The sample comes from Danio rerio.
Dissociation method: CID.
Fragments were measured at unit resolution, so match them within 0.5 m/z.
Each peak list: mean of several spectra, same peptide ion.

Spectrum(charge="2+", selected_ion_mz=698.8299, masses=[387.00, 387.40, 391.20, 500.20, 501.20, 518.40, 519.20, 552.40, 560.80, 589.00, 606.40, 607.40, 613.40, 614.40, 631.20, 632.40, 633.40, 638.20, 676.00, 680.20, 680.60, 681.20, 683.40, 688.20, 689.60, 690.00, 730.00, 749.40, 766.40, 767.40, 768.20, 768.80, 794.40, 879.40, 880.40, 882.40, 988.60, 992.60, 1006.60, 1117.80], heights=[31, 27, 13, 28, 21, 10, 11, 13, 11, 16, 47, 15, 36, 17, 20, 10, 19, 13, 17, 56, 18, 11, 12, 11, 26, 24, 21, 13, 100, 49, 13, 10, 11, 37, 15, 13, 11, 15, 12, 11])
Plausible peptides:
1. EFQLLC(cam)SQESR, 99%
Bonds covered: 7 of 10
Matched peaks:
mz,ion
766.40,y6
767.40,y6 iso1
606.40,y5
879.40,y7
613.40,b5-H2O
500.20,b4-H2O
690.00,p-H2O 2+
631.20,b5
880.40,y7 iso1
992.60,y8
607.40,y5 iso1
391.20,y3
749.40,y6-NH3
1006.60,b8
519.20,y4
988.60,b8-H2O
560.80,y9 2+
518.40,b4